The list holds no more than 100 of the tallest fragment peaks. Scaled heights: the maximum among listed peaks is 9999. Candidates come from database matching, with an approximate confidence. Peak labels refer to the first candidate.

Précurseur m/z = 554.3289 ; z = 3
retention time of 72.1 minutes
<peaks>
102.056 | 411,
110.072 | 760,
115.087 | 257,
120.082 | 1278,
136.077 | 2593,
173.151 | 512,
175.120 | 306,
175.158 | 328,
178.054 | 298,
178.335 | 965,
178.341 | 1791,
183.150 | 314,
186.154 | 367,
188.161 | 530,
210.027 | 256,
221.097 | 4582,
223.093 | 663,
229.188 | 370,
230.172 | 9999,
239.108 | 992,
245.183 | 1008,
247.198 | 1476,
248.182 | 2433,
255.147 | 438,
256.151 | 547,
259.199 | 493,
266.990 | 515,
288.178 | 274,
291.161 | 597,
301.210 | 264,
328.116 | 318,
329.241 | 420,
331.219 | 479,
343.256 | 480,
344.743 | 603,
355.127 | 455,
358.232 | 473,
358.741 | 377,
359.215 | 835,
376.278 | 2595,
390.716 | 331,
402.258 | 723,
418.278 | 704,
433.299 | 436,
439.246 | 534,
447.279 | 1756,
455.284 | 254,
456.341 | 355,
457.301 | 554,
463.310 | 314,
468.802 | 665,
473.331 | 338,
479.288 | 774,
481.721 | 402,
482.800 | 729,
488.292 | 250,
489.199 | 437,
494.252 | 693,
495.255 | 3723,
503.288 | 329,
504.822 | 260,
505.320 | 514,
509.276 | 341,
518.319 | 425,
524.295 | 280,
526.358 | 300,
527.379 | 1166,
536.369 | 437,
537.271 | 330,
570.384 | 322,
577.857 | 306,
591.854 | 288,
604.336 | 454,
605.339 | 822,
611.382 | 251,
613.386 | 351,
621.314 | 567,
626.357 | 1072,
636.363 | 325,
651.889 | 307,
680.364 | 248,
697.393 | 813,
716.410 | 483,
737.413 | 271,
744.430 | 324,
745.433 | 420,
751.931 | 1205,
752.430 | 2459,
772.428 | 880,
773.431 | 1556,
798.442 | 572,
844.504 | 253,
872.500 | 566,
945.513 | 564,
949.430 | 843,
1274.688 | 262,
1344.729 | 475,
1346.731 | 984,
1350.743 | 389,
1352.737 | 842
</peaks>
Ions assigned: 102.06 immonium E; 120.08 immonium F; 230.17 whole tag; 331.22 a1; 358.74 b2^2; 359.22 b1; 376.28 y1; 390.72 y5-18^2; 479.29 y2; 482.80 b4^2; 518.32 b5^2; 591.85 b6^2; 626.36 y3; 651.89 y7^2; 680.36 y4-17; 697.39 y4; 798.44 y5; 945.51 y6
Top candidate: [+229.1629]-EK[+229.1629]FTAFCK[+229.1629] (90%)
Monoisotopic mass: 1659.9627 Da
Precursor mass error: +1.3 ppm
Bonds covered: 7 of 7
Protein match: Prostaglandin-H2 D-isomerase (PTGDS, P41222)
Taxon: Homo sapiens
Precursor neutral mass: 1659.965 Da
Stretches of unproven order: none

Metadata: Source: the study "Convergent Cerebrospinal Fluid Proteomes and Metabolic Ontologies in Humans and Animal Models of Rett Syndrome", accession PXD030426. Species in the dataset: Homo sapiens and Rattus norvegicus. Digestion enzyme: trypsin. Spectra were acquired by HCD fragmentation; the instrument was Orbitrap Fusion Lumos.